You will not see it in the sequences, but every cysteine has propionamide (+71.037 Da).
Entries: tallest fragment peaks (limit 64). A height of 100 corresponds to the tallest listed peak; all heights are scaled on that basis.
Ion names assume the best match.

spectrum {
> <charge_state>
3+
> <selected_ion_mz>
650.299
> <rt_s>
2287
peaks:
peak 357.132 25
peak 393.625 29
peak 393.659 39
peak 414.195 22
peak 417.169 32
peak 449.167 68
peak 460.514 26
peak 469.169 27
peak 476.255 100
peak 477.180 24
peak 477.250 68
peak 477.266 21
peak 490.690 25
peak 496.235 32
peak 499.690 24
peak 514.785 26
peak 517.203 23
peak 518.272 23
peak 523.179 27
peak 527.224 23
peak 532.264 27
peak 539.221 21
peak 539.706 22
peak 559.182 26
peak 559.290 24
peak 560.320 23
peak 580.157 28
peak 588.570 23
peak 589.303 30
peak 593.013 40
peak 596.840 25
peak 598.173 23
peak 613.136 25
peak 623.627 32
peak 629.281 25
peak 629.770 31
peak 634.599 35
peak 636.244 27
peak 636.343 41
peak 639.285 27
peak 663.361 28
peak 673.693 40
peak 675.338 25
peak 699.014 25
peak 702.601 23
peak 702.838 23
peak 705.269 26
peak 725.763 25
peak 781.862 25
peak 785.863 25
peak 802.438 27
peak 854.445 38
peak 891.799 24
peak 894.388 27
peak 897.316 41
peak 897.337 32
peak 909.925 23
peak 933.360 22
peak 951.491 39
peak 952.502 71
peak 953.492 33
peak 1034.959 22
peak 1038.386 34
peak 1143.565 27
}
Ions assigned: none made
Peptide call: none found
Measured neutral mass: 1947.875 Da

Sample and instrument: The sample was taken from Homo sapiens. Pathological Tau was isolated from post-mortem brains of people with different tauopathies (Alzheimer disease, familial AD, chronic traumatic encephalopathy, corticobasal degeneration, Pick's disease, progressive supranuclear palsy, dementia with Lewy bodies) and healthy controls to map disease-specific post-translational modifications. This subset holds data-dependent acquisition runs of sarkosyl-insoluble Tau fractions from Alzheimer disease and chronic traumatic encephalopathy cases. Experimental condition: material: cerebral cortex; clinical group: chronic traumatic encephalopathy; extract: sarkosyl-insoluble fraction. Proteolytic enzyme: trypsin. The instrument was timsTOF Pro.